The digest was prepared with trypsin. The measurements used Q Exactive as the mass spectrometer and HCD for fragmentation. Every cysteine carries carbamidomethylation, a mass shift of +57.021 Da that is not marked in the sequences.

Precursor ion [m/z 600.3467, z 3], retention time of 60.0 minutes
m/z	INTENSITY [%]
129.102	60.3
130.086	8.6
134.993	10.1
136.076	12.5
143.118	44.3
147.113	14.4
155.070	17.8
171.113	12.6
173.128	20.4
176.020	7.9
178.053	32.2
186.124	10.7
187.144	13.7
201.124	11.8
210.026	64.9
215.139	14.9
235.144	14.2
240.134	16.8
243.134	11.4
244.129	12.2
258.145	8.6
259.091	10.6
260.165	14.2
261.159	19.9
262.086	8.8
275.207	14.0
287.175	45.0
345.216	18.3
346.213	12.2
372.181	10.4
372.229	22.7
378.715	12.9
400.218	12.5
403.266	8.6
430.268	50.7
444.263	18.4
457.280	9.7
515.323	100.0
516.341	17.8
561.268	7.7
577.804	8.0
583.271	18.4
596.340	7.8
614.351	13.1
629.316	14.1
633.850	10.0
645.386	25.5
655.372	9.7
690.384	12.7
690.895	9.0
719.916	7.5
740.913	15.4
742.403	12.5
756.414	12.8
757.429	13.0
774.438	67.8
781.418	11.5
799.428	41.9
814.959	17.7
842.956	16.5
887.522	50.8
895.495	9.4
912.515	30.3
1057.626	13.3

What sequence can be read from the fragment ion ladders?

With a charge of 3+, the precursor at m/z 600.3467 amounts to 1798.018 Da as a neutral molecule.

For the y series, read from the C-terminus and start from water plus a proton (19.018):
y1 147.113: +128.095 = K
y2 275.207: +128.094 = K
y3 403.266: +128.059 = Q
y4 516.341: +113.075 = L/I
y5 645.386: +129.045 = E
y6 774.438: +129.052 = E
y7 887.522: +113.084 = L/I
y9 1057.626: +170.104 = a gap (could be A + V, or G + L/I, in either order)
Delta mass, final y ion to intact peptide (MH+): 741.40 = a stretch of undetermined residues

b ions: N-terminus first, starting mass one proton (1.007):
b2 171.113: +170.106 = a gap (could be A + V, or G + L/I, in either order)
b 614.351: +443.238 = a stretch of undetermined residues
b 742.403: +128.052 = Q
b 799.428: +57.025 = G
b 912.515: +113.087 = L/I

The steps fix <gap 170.106><gap 443.238>QGLLEELQKK, where a mass stands for residues that they leave open. L = Leu or Ile.

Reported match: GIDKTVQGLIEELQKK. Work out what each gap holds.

170.106: GI, 170.106 by calculation
443.238: DKTV, 443.238 by calculation
The whole peptide comes to 1798.020 Da, against 1798.018 measured.

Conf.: high
Annotation: y1-18 = 129.10 | y1-17 = 130.09 | a2 = 143.12 | y1 = 147.11 | b2 = 171.11 | b5^2 = 258.15 | y2 = 275.21 | y6-18^2 = 378.72 | b8^2 = 400.22 | y3 = 403.27 | y7^2 = 444.26 | int(KTVQ) = 457.28 | y4 = 516.34 | b6-18 = 596.34 | b6 = 614.35 | y5 = 645.39 | b13-17^2 = 690.38 | b7 = 742.40 | y6-18 = 756.41 | y6 = 774.44 | b8-18 = 781.42 | b8 = 799.43 | y14^2 = 814.96 | y7 = 887.52 | b9-17 = 895.50 | b9 = 912.52 | y9 = 1057.63